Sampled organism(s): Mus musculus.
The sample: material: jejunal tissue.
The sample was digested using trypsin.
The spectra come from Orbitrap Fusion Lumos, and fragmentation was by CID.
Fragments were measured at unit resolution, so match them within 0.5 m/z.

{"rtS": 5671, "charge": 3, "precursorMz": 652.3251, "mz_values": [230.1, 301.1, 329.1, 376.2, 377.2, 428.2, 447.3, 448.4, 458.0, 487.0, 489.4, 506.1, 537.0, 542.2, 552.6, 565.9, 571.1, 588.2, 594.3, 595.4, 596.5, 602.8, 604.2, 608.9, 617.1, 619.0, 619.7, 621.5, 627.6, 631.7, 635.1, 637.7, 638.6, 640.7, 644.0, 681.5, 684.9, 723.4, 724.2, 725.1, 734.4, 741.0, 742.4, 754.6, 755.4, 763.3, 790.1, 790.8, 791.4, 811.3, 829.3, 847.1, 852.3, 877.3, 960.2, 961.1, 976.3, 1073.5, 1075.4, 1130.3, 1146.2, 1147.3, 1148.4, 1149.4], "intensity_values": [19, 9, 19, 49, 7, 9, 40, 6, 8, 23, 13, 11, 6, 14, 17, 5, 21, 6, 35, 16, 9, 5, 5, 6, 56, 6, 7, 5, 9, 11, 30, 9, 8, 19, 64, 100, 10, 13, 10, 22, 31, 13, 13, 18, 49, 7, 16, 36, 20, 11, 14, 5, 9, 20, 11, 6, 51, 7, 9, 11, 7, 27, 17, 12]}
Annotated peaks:
376.2 → y1
377.2 → y1 13C
447.3 → y2
448.4 → y2 13C
487.0 → b6^2
552.6 → b7^2
594.3 → y3
617.1 → b8^2
681.5 → b9^2
723.4 → y4
790.8 → b11^2
852.3 → y5
Peptide call: (tmt)-DHIDFDMEEFAK(tmt)
Match confidence: 99%
Modifications: a TMT 6/10/11-plex tag on the N-terminus and a TMT 6/10/11-plex tag on K12
Monoisotopic mass: 1953.9548 Da
Precursor mass error: -0.7 ppm
Matched intensity: 34%
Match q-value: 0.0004
Source protein: Cytosolic non-specific dipeptidase (Cndp2, Q9D1A2)